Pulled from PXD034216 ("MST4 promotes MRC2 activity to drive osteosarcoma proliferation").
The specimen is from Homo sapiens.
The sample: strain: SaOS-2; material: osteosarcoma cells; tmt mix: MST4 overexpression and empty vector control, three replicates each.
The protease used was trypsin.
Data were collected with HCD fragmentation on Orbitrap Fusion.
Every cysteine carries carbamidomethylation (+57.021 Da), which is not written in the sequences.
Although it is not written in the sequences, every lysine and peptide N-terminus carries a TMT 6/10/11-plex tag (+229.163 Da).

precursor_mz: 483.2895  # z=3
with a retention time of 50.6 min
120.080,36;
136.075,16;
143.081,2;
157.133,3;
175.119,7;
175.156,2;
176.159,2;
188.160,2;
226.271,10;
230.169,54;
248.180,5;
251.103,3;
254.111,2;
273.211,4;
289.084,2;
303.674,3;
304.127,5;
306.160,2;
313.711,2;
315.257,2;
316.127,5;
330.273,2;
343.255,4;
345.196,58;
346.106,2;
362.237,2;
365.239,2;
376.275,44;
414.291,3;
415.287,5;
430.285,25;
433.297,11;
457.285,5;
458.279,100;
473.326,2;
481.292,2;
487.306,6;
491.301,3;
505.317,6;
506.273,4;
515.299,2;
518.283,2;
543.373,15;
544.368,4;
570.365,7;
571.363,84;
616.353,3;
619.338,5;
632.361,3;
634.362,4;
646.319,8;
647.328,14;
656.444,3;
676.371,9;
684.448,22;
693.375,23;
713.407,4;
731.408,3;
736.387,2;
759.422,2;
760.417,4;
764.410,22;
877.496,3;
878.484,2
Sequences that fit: {"DLILAD(-h2o)YGK": "fairly confident, 85%"}
PTMs: dehydration on D6
Molecular formula: C62[13C]8H112N12[15N]2O18
Error: -1.5 ppm
Bonds covered: 7 of 8
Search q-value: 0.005
From protein: Pre-mRNA-processing-splicing factor 8 (PRPF8, Q6P2Q9)
Protein positions: 1985-1993
Precursor neutral mass: 1446.847 Da
Labelled peaks: y1 +K 376.275, y2 +G 433.297, y4 +D(-h2o)Y 693.375, y5 +A 764.410, y6 +L 877.496, b1 +D 345.196, b2 +L 458.279, b3 +I 571.363, b4 +L 684.448, y2-H2O 415.287, a2 430.285, a3 543.373, immonium Y 136.075, cleaved tag 230.169